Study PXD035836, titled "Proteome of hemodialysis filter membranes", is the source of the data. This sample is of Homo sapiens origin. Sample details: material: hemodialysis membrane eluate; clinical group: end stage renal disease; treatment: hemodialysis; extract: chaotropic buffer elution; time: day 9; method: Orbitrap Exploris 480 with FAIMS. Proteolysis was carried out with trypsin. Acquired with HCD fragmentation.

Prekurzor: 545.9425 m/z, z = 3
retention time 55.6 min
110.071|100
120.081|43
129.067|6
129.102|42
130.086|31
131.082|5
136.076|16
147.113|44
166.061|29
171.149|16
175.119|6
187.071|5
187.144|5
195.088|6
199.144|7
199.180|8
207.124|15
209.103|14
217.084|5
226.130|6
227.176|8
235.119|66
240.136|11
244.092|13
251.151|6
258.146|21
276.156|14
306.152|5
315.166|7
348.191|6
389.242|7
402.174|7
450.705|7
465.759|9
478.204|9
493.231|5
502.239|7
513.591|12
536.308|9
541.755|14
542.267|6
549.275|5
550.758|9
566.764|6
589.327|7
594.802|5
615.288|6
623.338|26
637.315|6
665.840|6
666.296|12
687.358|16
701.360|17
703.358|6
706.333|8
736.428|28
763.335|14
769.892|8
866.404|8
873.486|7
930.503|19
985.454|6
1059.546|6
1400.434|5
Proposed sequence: PHAGDVEGHLSFLEK 0.99
Modified residues: none; Molecular formula: C73H110N20O23; Calculated monoisotopic mass: 1634.8053 Da; Error: +0.2 ppm; Share of listed intensity explained: 73%; Neutral mass: 1634.806 Da; Termini: one end was not made by the enzyme; Residues the ladder does not order: none
What each peak is:
110.071 → imm H
120.081 → imm F
129.067 → int(AG)
129.102 → y1-H2O+
130.086 → y1-NH3+
147.113 → y1+
187.071 → int(EG)
195.088 → int(GH)
207.124 → a2+
209.103 → int(HA)
235.119 → b2+
244.092 → int(AGD)
251.151 → int(HL)
258.146 → y2-H2O+
276.156 → y2+
306.152 → b3+
348.191 → int(LSF)
389.242 → y3+
450.705 → b9++
465.759 → y8++
478.204 → b5+
513.591 → y14+++
536.308 → y4+
541.755 → b11-H2O++
550.758 → b11++
615.288 → b12-H2O++
623.338 → y5+
637.315 → y11++
665.840 → y12++
701.360 → y13++
736.428 → y6+
763.335 → b8+
769.892 → y14++
873.486 → y7+
930.503 → y8+
1059.546 → y9+